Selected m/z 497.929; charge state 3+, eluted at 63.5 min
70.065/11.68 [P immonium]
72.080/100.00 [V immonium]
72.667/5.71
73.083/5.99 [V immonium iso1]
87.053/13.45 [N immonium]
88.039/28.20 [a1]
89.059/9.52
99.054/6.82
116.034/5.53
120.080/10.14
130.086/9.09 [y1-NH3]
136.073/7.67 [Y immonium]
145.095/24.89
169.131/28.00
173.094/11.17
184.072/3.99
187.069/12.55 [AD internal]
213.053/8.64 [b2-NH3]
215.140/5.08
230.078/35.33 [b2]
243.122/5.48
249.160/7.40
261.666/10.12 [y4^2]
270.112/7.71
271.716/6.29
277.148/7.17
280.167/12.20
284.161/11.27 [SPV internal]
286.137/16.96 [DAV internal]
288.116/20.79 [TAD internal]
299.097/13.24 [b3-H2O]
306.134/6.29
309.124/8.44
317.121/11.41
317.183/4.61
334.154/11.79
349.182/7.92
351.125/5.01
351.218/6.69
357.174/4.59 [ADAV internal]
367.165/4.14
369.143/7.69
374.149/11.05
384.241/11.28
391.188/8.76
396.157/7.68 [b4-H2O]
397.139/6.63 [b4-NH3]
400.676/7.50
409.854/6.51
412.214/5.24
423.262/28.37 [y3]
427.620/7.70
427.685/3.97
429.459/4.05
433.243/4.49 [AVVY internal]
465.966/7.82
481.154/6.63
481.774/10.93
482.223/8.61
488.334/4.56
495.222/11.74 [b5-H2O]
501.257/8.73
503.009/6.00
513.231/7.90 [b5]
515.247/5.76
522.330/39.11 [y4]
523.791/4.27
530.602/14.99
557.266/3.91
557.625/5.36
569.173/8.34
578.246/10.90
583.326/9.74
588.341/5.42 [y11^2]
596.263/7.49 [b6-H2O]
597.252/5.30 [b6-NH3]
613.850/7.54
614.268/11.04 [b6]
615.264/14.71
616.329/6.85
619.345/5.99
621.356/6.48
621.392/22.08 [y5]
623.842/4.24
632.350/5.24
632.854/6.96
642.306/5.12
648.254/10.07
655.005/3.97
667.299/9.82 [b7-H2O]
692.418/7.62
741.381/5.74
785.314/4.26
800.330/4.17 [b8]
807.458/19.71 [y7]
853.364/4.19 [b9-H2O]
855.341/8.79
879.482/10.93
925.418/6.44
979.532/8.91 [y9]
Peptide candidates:
1. DNSPVTADAVVYIK, 99%
Formula: C66H106N16O23 | Calculated monoisotopic mass: 1490.7617 Da | Explained intensity: 49% | Cleavages seen: 9 of 13 | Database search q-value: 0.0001 | Source protein: Phosphoesterase (hflC, I3R2N0) | Position in protein: 89-102 | Protein's organism: Haloferax mediterranei | Residues whose order the peaks leave open: D1-N2, P4-V5, Y12-K14

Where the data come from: Sample from Haloferax mediterranei ATCC 33500. Experimental condition: strain: R-4 (ATCC 33500); material: membrane fraction (detergent micelles); genotype: wild type; treatment: anaerobic with 50 mM nitrate (denitrifying); time: 6 days anaerobic incubation; medium: 20% salt water with 0.5% yeast extract; extract: Triton X-100 solubilised membrane proteins; method: reversed-phase peptide LC, positive ESI QTOF, Auto MS/MS. The peptides come from proteins digested with trypsin. Fragmentation mode: CID.